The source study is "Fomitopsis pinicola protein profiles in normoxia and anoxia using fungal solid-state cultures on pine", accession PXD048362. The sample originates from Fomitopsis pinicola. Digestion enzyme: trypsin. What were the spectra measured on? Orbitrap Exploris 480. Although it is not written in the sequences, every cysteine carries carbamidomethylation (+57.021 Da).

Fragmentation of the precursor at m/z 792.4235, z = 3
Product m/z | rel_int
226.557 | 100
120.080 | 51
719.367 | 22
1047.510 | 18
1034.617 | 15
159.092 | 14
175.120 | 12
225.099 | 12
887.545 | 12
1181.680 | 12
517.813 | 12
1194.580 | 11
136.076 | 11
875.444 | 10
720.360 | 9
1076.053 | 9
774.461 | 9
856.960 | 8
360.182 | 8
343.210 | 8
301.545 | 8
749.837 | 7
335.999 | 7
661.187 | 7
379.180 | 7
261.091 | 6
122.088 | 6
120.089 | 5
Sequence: RLPNPPVIFFFGDGVSDISAAR 0.90
PTMs: none; Mass error: +2.2 ppm; Protein match: Uncharacterized protein (FOMPIDRAFT_1022985, S8EC81); Residues: 181-202; Precursor neutral mass: 2374.249 Da
Identified fragments:
120.080  imm(F)
719.367  y7
1047.510  y11
1034.617  b9
175.120  y1
887.545  b8
1181.680  b10
517.813  b9^2
1194.580  y12
875.444  y9
774.461  b7
360.182  y7^2